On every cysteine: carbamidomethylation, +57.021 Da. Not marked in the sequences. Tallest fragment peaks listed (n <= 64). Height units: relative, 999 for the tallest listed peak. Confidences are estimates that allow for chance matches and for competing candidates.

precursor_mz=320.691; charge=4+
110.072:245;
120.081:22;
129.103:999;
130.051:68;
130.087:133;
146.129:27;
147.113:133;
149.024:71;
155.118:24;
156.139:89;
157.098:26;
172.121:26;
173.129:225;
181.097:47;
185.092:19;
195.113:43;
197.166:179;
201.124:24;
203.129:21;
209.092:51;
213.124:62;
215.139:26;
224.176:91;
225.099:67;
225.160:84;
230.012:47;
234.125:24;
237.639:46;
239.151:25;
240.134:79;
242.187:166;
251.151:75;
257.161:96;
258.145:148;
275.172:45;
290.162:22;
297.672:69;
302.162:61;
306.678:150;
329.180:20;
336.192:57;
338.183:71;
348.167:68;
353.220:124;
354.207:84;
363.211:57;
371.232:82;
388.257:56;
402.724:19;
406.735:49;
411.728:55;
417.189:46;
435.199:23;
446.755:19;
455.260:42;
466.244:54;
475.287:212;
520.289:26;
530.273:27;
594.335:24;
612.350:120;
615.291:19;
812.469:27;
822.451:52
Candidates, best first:
1. KIEPSLHSLQK (very strong)
Matched intensity: 63% | Cleavages seen: 8 of 10 | Protein: Protein-lysine methyltransferase METTL21C (METTL21C, Q5VZV1) | Protein positions: 47-57 | Protein's organism: Homo sapiens | Observed mass: 1278.735 Da | Stretches of unproven order: K1-I2, S5-L6
Labelled peaks:
- 147.113: y1
- 275.172: y2
- 388.257: y3
- 475.287: y4
- 612.350: y5
- 306.678: y5(2+)
- 812.469: y7
- 406.735: y7(2+)
- 455.260: y8(2+)
- 242.187: b2
- 371.232: b3
- 446.755: b8(2+)
- 129.103: y1-18
- 130.087: y1-17
- 257.161: y2-18
- 258.145: y2-17
- 594.335: y5-18
- 297.672: y5-18(2+)
- 224.176: b2-18
- 225.160: b2-17
- 353.220: b3-18
- 354.207: b3-17
- 338.183: SLH internal
- 466.244: HSLQ internal
- 110.072: immonium H

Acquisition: Taxonomy: Homo sapiens. Tandem mass spectra were obtained by HCD.